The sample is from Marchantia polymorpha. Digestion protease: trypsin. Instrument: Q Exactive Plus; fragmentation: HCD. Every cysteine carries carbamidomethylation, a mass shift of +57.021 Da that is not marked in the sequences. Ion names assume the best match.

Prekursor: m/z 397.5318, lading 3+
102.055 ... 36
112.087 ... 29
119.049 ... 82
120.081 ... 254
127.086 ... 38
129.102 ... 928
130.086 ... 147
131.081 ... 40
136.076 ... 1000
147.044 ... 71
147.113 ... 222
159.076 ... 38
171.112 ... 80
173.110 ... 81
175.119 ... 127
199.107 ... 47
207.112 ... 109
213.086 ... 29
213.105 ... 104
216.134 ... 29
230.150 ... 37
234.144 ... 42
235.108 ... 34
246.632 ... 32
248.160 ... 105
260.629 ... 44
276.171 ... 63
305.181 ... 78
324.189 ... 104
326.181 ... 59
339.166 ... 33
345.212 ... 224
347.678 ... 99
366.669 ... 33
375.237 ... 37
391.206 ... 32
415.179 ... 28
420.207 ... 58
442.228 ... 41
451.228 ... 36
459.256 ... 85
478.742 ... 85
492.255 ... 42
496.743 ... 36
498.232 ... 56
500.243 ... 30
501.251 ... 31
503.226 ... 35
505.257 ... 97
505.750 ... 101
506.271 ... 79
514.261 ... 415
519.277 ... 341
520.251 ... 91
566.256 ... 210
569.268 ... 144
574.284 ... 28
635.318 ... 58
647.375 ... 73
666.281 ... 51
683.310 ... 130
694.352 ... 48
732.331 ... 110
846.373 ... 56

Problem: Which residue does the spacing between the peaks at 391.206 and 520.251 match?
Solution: Observed 129.045, residue mass 129.043, matched to glutamate (E).

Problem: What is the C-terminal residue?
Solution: Lysine, written K.

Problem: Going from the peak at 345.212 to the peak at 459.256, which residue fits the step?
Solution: A residue mass of 114.043, that of asparagine (N), matches the observed gap of 114.044.

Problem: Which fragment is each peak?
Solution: y1 147.113, y2 248.160, y3 345.212, y3^2 173.110, y4 459.256, y5 574.284, y8^2 478.742, y9^2 514.261, b2 235.108, b3 391.206, b4 520.251, b4^2 260.629, b6 732.331, b6^2 366.669, b7 846.373, y1-H2O 129.102, y1-NH3 130.086, y2-H2O 230.150, y4-NH3 442.228, y9-H2O^2 505.257, y9-NH3^2 505.750, b4-NH3 503.226, b7-NH3^2 415.179, a2 207.112, a4 492.255, internal-PT-CO 171.112, internal-PT 199.107, internal-PD 213.086, internal-REPD 498.232, imm E 102.055, imm R-NH3 112.087, imm Y 136.076

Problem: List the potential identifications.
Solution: YAREPDNPTK, 0.99

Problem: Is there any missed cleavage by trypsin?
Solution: The number of missed sites is 1: after R3.

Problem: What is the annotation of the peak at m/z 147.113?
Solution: The ion y1 accounts for m/z 147.113: the last residue (K), charge 1+.

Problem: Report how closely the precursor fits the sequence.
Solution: Taking 397.5315 as the calculated m/z, the error equals +0.7 ppm.